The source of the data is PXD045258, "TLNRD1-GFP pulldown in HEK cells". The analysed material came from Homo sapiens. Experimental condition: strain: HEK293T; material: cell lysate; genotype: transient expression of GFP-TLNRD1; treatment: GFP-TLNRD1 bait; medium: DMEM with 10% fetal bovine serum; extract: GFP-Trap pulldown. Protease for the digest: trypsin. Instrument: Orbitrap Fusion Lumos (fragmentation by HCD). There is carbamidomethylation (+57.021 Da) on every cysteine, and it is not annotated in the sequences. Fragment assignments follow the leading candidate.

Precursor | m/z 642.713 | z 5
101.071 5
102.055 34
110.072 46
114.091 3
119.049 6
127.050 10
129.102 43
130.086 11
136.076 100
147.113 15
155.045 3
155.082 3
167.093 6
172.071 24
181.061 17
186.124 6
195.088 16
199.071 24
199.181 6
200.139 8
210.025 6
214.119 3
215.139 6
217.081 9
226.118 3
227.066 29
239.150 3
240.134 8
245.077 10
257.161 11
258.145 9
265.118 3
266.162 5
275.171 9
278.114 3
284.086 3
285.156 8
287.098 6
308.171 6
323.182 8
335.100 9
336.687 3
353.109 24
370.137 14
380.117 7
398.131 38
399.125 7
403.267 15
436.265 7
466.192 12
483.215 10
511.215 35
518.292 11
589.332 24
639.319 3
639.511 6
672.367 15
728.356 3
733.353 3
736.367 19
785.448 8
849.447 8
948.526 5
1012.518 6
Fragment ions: 147.113 y1+ +K; 275.171 y2+ +Q; 403.267 y3+ +K; 518.292 y4+ +D; 589.332 y5+ +A; 736.367 y6+ +M[Oxidation]; 849.447 y7+ +I; 1012.518 y8+ +Y; 245.077 b2+ +ED; 733.353 b19+++; 129.102 y1-H2O+; 130.086 y1-NH3+; 257.161 y2-H2O+; 258.145 y2-NH3+; 672.367 y6-CH4SO+; 785.448 y7-CH4SO+; 227.066 b2-H2O+; 284.086 b3-H2O+; 398.131 b4-H2O+; 511.215 b5-H2O+; 102.055 a1+; 217.081 a2+; 167.093 int(GH-CO); 172.071 int(GN); 186.124 int(NV-CO); 195.088 int(GH); 214.119 int(NV); 266.162 int(HK); 278.114 int(YN); 285.156 int(GNI); 287.098 int(DGN); 308.171 int(LGH); 323.182 int(GHK); 436.265 int(LGHK); 101.071 immonium Q; 110.072 immonium H; 136.076 immonium Y
Candidate peptides:
#1 EDGNILGHKLEYNYNSHNVYIM[Oxidation]ADKQK	high, 90%
Mods: oxidation on M22
Formula: C140H213N39O46S
Matched intensity: 74%
Backbone bonds with an ion: 9 of 26
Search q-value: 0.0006
Protein match: Green fluorescent protein (GFP, P42212)
Protein positions: 132-158
Order not fixed by the main ion series: E1-D2, G3-V19